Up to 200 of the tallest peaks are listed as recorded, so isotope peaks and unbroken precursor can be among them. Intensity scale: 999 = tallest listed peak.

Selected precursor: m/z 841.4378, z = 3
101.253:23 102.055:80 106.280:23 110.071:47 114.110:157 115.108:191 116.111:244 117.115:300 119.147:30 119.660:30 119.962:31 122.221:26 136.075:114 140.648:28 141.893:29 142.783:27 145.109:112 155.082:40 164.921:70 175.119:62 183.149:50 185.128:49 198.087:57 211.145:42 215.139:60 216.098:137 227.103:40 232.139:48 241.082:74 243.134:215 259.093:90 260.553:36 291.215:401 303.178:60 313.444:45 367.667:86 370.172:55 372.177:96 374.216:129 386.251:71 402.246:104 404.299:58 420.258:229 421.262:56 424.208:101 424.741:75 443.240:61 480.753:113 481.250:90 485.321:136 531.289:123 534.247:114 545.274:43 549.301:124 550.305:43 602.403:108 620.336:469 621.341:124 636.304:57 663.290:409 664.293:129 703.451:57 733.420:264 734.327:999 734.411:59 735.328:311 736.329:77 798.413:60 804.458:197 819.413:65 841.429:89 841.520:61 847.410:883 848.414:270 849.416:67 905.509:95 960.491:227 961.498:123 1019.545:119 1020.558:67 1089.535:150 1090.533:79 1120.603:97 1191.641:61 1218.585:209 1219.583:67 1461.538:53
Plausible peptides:
  [iTRAQ4plex]-SAAC[Carbamidomethyl]EALLEEIATNTAIAEEK[iTRAQ4plex] (prob. 0.99)
Mods: an iTRAQ 4-plex tag on the N-terminus, carbamidomethylation on C4 and an iTRAQ 4-plex tag on K21; Mass error: +3.6 ppm; Explained intensity: 79%; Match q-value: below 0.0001; Protein match: Dynein, axonemal, heavy chain 10 (Dnah10, D3YYQ8); Location: 3199-3219; Neutral mass: 2521.292 Da; Residues whose order the peaks leave open: none
Assigned peaks: 102.055 imm(E), 114.110 tag reporter, 115.108 tag reporter, 116.111 tag reporter, 117.115 tag reporter, 145.109 whole tag, 185.128 internal-AL, 198.087 internal-TN-H2O, 215.139 internal-LE-CO, 216.098 internal-TN, 232.139 b1, 241.082 internal-EE-H2O, 243.134 internal-LE, 259.093 internal-EE, 291.215 y1, 303.178 b2, 372.177 internal-LEE, 374.216 b3, 402.246 y2-H2O, 420.258 y2, 421.262 y2 iso1, 531.289 y3-H2O, 534.247 b4, 549.301 y3, 550.305 y3 iso1, 620.336 y4, 621.341 y4 iso1, 663.290 b5, 664.293 b5 iso1, 733.420 y5, 734.327 b6, 735.328 b6 iso1, 736.329 b6 iso2, 804.458 y6, 819.413 a7, 847.410 b7, 848.414 b7 iso1, 849.416 b7 iso2, 905.509 y7, 960.491 b8, 961.498 b8 iso1, 1019.545 y8, 1089.535 b9, 1090.533 b9 iso1, 1120.603 y9, 1191.641 y10, 1218.585 b10, 1219.583 b10 iso1

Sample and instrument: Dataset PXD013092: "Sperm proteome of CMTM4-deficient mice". Derived from Mus musculus. Recorded for this sample: material: sperm; itraq mix: Cmtm4 knockout and wild type. The proteins had been digested by trypsin. The peptides were measured on Q Exactive.